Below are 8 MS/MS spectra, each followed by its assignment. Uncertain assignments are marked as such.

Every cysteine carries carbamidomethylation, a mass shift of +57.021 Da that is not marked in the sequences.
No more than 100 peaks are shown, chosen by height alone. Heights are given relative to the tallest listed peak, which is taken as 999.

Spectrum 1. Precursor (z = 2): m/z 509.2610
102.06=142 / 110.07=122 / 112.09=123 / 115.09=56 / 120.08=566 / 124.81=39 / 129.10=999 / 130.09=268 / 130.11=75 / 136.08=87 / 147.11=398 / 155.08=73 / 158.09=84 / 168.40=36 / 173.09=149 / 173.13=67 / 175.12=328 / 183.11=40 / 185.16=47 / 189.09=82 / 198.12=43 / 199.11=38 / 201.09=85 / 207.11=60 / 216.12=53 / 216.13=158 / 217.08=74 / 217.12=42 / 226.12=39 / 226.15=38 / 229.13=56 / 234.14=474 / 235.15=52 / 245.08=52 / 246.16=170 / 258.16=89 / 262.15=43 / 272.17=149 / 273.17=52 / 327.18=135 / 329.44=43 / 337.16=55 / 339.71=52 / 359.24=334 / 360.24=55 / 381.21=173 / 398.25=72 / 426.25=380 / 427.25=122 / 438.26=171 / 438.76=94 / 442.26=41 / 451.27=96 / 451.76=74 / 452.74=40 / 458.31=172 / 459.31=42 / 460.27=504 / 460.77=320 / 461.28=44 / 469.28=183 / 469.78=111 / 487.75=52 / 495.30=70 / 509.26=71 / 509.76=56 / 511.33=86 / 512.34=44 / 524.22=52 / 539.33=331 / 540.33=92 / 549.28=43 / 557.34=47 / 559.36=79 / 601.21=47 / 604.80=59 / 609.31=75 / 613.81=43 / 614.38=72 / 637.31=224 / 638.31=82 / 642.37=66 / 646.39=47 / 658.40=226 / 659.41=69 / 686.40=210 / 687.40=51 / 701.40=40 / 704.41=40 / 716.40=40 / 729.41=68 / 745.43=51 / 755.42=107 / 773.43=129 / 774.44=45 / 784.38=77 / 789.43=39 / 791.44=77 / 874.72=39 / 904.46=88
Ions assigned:
147.11	y1 +K
234.14	y2 +S
381.21	y3 +F
258.16	b2 +RT
524.22	b4 +S[Phospho]V
637.31	b5 +L
784.38	b6 +F
129.10	y1-H2O
130.09	y1-NH3
216.13	y2-H2O
217.12	y2-NH3
327.18	b3-H3PO4
426.25	b4-H3PO4
539.33	b5-H3PO4
686.40	b6-H3PO4
773.43	b7-H3PO4
609.31	a5
460.27	precursor-H3PO4²⁺
509.26	precursor²⁺
112.09	Imm-R-NH3
120.08	Imm-F
130.11	y1-H2O+i
235.15	y2+i
427.25	b4-H3PO4+i
460.77	precursor-H3PO4²⁺+i
461.28	precursor-H3PO4²⁺+2i
509.76	precursor²⁺+i
540.33	b5-H3PO4+i
638.31	b5+i
687.40	b6-H3PO4+i
774.44	b7-H3PO4+i
Peptide call: RTS[Phospho]VLFSK
Conf.: strong, 90%
Also possible: RT[Phospho]SVLFSK (very weak, 5%)
These differ only in where the modification sits.

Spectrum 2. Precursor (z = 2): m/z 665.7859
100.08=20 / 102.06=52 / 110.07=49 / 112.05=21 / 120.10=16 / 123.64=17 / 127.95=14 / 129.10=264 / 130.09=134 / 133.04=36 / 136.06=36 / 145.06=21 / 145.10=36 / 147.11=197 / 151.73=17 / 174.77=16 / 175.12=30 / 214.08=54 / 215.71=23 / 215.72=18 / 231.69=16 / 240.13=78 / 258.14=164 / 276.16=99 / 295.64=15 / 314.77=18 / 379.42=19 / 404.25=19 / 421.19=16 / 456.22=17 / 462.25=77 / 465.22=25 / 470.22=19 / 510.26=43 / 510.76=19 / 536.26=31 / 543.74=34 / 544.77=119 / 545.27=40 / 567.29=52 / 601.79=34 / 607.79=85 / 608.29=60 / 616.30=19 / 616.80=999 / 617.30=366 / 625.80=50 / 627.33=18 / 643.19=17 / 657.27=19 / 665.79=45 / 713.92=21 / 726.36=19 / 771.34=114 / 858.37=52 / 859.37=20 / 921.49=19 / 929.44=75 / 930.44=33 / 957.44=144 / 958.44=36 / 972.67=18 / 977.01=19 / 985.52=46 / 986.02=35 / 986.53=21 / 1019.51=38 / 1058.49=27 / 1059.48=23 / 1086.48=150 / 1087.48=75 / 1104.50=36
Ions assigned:
147.11	y1 +K
276.16	y2 +E
462.25	y4 +SV
1019.51	y9
510.26	y9²⁺
145.06	b2 +SG
129.10	y1-H2O
130.09	y1-NH3
258.14	y2-H2O
544.77	y10-H3PO4²⁺
214.08	b3-H3PO4
771.34	b8-H3PO4
858.37	b9-H3PO4
957.44	b10-H3PO4
1086.48	b11-H3PO4
543.74	b11-H3PO4²⁺
616.80	precursor-H3PO4²⁺
657.27	precursor-NH3²⁺
665.79	precursor²⁺
102.06	Imm-E
510.76	y9²⁺+i
545.27	y10-H3PO4²⁺+i
617.30	precursor-H3PO4²⁺+i
859.37	b9-H3PO4+i
958.44	b10-H3PO4+i
1087.48	b11-H3PO4+i
Peptide call: SGS[Phospho]QGRTDSVEK
Conf.: strong, 95%

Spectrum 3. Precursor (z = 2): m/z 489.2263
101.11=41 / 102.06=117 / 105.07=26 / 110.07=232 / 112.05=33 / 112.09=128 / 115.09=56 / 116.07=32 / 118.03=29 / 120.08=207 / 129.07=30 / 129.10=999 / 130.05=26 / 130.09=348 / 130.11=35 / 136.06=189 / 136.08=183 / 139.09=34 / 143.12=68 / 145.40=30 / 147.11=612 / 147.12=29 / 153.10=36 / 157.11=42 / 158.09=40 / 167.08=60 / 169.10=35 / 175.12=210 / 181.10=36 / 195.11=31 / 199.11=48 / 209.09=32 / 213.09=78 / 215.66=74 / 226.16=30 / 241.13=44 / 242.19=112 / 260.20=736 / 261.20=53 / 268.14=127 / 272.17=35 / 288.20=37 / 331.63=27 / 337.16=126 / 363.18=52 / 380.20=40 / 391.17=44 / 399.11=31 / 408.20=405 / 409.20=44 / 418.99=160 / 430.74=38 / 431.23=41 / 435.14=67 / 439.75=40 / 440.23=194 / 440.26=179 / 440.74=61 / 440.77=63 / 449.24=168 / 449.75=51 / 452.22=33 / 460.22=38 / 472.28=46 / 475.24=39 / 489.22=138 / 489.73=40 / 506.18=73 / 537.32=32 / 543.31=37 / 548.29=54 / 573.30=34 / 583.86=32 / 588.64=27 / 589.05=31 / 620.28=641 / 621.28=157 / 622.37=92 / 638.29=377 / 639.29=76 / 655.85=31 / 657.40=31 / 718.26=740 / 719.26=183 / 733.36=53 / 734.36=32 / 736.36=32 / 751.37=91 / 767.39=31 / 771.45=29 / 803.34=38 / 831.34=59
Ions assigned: -
Peptide call: no reliable match

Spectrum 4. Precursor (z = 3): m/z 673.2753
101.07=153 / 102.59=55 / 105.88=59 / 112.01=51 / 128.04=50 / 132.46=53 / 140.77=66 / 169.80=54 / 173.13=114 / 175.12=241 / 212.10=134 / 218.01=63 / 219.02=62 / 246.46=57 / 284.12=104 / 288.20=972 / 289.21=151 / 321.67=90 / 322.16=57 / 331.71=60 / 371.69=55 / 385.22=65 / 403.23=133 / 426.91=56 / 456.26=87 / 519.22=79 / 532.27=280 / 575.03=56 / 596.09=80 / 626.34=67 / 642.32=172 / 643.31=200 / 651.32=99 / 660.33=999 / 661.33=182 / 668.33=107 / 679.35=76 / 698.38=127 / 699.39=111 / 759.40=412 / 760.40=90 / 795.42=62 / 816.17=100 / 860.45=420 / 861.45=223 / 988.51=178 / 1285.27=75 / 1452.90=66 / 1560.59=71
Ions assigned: -
Peptide call: no peptide assigned

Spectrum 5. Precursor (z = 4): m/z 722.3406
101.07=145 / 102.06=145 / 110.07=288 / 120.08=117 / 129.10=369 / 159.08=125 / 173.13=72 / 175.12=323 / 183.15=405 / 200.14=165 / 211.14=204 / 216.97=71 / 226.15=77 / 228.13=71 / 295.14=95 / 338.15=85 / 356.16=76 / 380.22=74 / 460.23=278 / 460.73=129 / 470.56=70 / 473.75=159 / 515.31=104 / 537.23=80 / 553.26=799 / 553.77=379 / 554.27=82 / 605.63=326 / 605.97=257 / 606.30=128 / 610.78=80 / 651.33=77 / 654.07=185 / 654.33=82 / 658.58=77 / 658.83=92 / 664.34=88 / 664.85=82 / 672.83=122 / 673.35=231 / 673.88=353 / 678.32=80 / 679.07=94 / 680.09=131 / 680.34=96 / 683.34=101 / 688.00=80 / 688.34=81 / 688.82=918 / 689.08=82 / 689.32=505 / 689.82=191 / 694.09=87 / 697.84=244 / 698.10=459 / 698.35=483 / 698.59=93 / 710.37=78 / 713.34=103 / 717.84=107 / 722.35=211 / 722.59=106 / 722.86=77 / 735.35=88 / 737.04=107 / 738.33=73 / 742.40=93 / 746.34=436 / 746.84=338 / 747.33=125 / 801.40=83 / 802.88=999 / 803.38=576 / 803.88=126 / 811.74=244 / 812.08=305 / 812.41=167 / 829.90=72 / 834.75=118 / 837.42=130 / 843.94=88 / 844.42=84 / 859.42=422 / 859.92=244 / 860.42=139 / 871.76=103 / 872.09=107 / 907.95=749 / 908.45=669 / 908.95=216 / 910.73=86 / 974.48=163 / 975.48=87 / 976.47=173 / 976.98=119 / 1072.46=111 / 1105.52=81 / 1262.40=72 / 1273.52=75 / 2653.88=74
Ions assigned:
175.12	y1 +R
515.31	y4 +PSR
380.22	y6²⁺ +PF
460.23	y7²⁺ +C
1105.52	y9 +GE
553.26	y9²⁺
610.78	y10²⁺ +D
688.82	y12²⁺ +GV
746.34	y13²⁺ +D
802.88	y14²⁺ +L
859.42	y15²⁺ +L
907.95	y16²⁺ +P
605.63	y16³⁺
976.47	y17²⁺ +H
811.74	y21³⁺
159.08	b2 +AS
1072.46	b9
698.35	b12²⁺ +PLL
742.40	y6-NH3
356.16	b4-H3PO4
837.42	b8-H3PO4
974.48	b9-H3PO4
697.84	precursor-H3PO4⁴⁺
717.84	precursor-H2O⁴⁺
722.35	precursor⁴⁺
183.15	int. PL-CO
211.14	int. PL
101.07	Imm-Q
102.06	Imm-E
110.07	Imm-H
120.08	Imm-F
460.73	y7²⁺+i
553.77	y9²⁺+i
554.27	y9²⁺+2i
605.97	y16³⁺+i
606.30	y16³⁺+2i
689.32	y12²⁺+i
689.82	y12²⁺+2i
698.10	precursor-H3PO4⁴⁺+i
722.59	precursor⁴⁺+i
746.84	y13²⁺+i
747.33	y13²⁺+2i
803.38	y14²⁺+i
803.88	y14²⁺+2i
812.08	y21³⁺+i
812.41	y21³⁺+2i
859.92	y15²⁺+i
860.42	y15²⁺+2i
908.45	y16²⁺+i
908.95	y16²⁺+2i
975.48	b9-H3PO4+i
976.98	y17²⁺+i
Peptide call: ASQS[Phospho]PQKQHPLLDGVDGECPFPSRR
Conf.: very strong, 98%

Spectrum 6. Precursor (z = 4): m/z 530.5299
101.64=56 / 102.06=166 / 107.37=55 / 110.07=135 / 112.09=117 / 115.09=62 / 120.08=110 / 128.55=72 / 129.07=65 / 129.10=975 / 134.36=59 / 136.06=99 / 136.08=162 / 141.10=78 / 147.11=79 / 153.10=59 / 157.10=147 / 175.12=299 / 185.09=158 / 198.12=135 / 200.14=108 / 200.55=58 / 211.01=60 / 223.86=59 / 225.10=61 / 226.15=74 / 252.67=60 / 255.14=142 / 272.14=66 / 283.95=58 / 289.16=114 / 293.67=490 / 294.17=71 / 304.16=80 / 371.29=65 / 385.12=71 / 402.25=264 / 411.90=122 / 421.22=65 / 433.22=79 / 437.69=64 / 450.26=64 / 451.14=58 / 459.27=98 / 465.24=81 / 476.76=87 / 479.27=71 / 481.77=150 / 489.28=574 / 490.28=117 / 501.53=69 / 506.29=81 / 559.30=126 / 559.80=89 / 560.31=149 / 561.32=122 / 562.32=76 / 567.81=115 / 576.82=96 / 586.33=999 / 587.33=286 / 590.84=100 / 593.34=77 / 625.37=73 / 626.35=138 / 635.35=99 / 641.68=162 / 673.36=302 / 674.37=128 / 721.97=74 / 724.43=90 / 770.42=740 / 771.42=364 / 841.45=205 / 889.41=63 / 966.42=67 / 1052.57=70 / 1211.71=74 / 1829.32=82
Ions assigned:
175.12	y1 +R
289.16	y2 +N
402.25	y3 +I
489.28	y4 +S
586.33	y5 +P
293.67	y5²⁺
673.36	y6 +S
770.42	y7 +P
841.45	y8 +A
157.10	b2 +VG
272.14	y2-NH3
476.76	y9-NH3²⁺
724.43	b7-H3PO4
1052.57	b10-H3PO4
590.84	b11-H3PO4²⁺
626.35	b12-H3PO4²⁺
129.10	a2
185.09	int. PS
200.14	int. AK
102.06	Imm-E
112.09	Imm-R-NH3
294.17	y5²⁺+i
490.28	y4+i
587.33	y5+i
674.37	y6+i
771.42	y7+i
Peptide call: VGS[Phospho]KKEIQEAKAPSPSINR
Conf.: very strong, 99%

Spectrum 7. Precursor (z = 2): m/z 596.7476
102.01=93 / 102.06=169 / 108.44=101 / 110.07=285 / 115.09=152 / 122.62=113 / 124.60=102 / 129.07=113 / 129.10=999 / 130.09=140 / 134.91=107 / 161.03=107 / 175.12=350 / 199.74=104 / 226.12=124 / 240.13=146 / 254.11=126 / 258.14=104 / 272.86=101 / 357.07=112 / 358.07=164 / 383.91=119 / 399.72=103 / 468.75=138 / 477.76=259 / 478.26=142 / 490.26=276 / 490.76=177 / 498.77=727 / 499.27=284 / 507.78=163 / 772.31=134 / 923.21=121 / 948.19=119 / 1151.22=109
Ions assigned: -
Peptide call: unassigned

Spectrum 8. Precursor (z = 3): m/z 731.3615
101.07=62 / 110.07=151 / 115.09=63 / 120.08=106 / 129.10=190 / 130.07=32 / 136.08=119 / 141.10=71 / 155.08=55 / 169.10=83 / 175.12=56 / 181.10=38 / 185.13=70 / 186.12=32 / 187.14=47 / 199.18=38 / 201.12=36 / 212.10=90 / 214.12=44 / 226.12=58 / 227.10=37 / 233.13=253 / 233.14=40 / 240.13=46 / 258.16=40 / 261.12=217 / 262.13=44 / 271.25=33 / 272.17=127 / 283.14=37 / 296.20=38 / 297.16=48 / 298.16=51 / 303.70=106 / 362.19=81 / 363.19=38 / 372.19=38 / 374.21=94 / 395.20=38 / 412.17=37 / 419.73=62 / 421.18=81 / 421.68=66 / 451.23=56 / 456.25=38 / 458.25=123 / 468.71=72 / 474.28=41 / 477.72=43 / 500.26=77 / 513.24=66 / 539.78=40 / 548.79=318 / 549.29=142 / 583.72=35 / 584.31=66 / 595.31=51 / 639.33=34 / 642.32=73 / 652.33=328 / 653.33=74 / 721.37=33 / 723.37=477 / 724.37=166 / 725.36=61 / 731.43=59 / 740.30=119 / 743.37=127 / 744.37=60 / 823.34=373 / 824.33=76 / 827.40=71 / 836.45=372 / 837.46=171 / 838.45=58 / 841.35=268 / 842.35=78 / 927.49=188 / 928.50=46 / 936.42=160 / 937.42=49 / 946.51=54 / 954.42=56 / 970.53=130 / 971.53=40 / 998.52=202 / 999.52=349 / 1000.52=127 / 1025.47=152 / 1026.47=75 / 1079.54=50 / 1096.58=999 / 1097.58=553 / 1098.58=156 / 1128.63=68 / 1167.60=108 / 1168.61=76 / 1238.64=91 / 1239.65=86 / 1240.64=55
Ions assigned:
175.12	y1 +R
272.17	y2 +P
458.25	y3 +W
595.31	y4 +H
298.16	y4²⁺
652.33	y5 +G
723.37	y6 +A
362.19	y6²⁺
836.45	y7 +L
999.52	y8 +Y
500.26	y8²⁺
1096.58	y9 +P
548.79	y9²⁺
1167.60	y10 +A
584.31	y10²⁺
1238.64	y11 +A
258.16	b2 +RT
740.30	b6
841.35	b7 +T
421.18	b7²⁺
954.42	b8 +L
477.72	b8²⁺
1025.47	b9 +A
513.24	b9²⁺
1079.54	y9-NH3
642.32	b6-H3PO4
743.37	b7-H3PO4
823.34	b7-H2O
372.19	b7-H3PO4²⁺
412.17	b7-H2O²⁺
936.42	b8-H2O
468.71	b8-H2O²⁺
927.49	b9-H3PO4
998.52	b10-H3PO4
141.10	int. AP-CO
169.10	int. AP
185.13	int. LA
201.12	int. SL
233.13	int. PY-CO
240.13	int. AAP
261.12	int. PY
374.21	int. PYL
639.33	int. PYLAGH
110.07	Imm-H
136.08	Imm-Y
262.13	int. PY+i
421.68	b7²⁺+i
549.29	y9²⁺+i
653.33	y5+i
724.37	y6+i
725.36	y6+2i
744.37	b7-H3PO4+i
824.33	b7-H2O+i
837.46	y7+i
842.35	b7+i
928.50	b9-H3PO4+i
937.42	b8-H2O+i
1000.52	y8+i
1026.47	b9+i
1097.58	y9+i
1098.58	y9+2i
1168.61	y10+i
1239.65	y11+i
1240.64	y11+2i
Peptide call: RTS[Phospho]SLDTLAAPYLAGHWPR
Conf.: weak, 50%
Also possible: RTSS[Phospho]LDTLAAPYLAGHWPR (weak, 40%); RT[Phospho]SSLDTLAAPYLAGHWPR (very weak, 5%)
These differ only in where the modification sits.

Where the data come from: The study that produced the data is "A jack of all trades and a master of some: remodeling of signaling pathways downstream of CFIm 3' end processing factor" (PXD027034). Source organism: Homo sapiens. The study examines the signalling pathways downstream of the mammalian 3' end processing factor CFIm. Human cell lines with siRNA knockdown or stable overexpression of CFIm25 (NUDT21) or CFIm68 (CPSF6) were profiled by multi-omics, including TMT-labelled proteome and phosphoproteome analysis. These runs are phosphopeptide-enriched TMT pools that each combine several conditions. The measurements were made on Q Exactive HF.